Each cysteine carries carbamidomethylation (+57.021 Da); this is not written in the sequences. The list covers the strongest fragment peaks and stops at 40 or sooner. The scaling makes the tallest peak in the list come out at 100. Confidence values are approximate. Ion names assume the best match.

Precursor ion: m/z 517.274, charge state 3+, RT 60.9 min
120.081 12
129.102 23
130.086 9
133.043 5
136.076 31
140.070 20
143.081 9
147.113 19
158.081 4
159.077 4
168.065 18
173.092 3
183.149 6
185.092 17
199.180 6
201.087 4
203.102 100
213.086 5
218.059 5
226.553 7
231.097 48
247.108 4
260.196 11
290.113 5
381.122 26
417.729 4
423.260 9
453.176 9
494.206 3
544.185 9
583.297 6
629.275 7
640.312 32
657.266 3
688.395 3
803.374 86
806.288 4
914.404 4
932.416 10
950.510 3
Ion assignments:
- 120.081: imm. F
- 129.102: y1-H2O
- 130.086: y1-NH3
- 143.081: b2
- 147.113: y1
- 260.196: y2
- 950.510: y8
Likeliest peptide: AAAEEKDTFDVLLK
How sure: 75%
Runners-up: none
Observed mass: 1548.800 Da

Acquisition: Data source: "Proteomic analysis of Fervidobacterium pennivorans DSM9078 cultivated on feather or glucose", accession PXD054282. organism=Fervidobacterium pennivorans DSM 9078. Sample conditions: strain: DSM 9078; genome: CP003260. Proteins were subjected to digestion with trypsin. Data were collected on Orbitrap Exploris 480.